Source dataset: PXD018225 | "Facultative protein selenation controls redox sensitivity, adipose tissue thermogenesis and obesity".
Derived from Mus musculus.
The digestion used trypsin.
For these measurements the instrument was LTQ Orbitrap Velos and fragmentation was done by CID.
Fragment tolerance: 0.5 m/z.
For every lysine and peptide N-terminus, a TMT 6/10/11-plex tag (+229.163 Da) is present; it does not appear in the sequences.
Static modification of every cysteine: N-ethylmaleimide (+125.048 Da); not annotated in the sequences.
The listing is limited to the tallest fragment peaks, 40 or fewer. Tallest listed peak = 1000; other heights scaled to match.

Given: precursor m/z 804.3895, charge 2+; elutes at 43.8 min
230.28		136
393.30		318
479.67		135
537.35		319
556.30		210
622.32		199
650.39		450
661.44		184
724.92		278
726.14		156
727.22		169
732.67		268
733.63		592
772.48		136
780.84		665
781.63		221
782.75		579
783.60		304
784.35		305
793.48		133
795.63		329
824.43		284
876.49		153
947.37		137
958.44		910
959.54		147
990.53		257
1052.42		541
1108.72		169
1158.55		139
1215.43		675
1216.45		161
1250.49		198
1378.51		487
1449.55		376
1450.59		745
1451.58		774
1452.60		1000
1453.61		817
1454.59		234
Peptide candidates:
1. YYCYCGK, secure
Modified residues: only the fixed ones
Chemical formula: C69[13C]8H108N12[15N]2O19S2
Calculated mass: 1606.7566 Da
Precursor error: +4.9 ppm
Matched intensity: 22%
Bonds covered: 4 of 6
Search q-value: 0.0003
Source protein: Nuclear transcription factor, X-box binding-like 1 (Nfxl1, E9Q8I7)
Location: 239-245
What each peak is: b1+ = 393.30, b2+ = 556.30, y3+ = 661.44, b3+ = 784.35, precursor-H2O++ = 795.63, y4+ = 824.43, b4+ = 947.37, y5+ = 1052.42, y6+ = 1215.43, y6+ isotope = 1216.45